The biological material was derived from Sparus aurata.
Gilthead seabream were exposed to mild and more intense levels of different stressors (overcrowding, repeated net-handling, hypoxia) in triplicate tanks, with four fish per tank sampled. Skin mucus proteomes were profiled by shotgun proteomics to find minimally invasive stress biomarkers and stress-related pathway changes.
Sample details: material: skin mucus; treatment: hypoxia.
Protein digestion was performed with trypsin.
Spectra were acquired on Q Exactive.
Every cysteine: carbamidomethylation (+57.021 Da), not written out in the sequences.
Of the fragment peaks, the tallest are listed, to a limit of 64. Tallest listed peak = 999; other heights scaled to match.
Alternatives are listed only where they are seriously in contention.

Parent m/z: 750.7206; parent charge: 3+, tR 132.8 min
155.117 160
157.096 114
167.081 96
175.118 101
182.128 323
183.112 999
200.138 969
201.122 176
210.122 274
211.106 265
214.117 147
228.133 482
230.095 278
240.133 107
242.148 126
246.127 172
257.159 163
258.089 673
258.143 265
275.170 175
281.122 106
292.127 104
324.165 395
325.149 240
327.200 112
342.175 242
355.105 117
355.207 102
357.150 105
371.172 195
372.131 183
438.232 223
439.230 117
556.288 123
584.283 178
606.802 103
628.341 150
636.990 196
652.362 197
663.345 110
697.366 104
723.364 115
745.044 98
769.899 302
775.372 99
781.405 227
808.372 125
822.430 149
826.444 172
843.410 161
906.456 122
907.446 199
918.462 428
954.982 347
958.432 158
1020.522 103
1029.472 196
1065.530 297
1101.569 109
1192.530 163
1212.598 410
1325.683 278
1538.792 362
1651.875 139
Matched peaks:
- y(2) +QK, 275.170
- y(3) +Y, 438.232
- y(5) +TL, 652.362
- y(6) +E, 781.405
- y(7) +H, 918.462
- y(8) +F, 1065.530
- y(9) +F, 1212.598
- y(9) 2+, 606.802
- y(10) +I, 1325.683
- y(10) 2+, 663.345
- y(13) +GGV, 1538.792
- y(13) 2+, 769.899
- y(14) +I, 1651.875
- y(14) 2+, 826.444
- y(15) 2+ +C, 906.456
- y(16) 2+ +P, 954.982
- y(16) 3+, 636.990
- b(2) +QV, 228.133
- b(3) +N, 342.175
- b(4) +P, 439.230
- y(2)-H2O, 257.159
- y(2)-NH3, 258.143
- b(2)-H2O, 210.122
- b(2)-NH3, 211.106
- b(3)-H2O, 324.165
- b(3)-NH3, 325.149
- b(8)-H2O, 808.372
- b(9)-H2O, 907.446
- b(10)-H2O, 1020.522
- a(2), 200.138
- parent-NH3 3+, 745.044
- int(GV), 157.096
- int(VN), 214.117
- int(PC-CO), 230.095
- int(PC), 258.089
- int(YQ), 292.127
- int(IGGV), 327.200
- int(PCI), 371.172
- int(NPC), 372.131
- int(PCIGGV), 584.283
Call: QVNPCIGGVIFFHETLYQK [confident]
Mods: only the fixed ones; Molecular formula: C104H156N26O28S; Explained intensity: 70%; Backbone bonds with an ion: 13 of 18; Precursor neutral mass: 2249.140 Da; Residues the ladder does not order: Q1-V2, G7-V9, T15-L16, Q18-K19
Apparently also in the isolation window: NNQFQALIQYADGMTAQHAK, charge 3, m/z 750.36; its peaks: y(3) 355.207, b(3) 357.150, y(8) 843.410, y(9) 958.432, y(10) 1029.472, y(11) 1192.530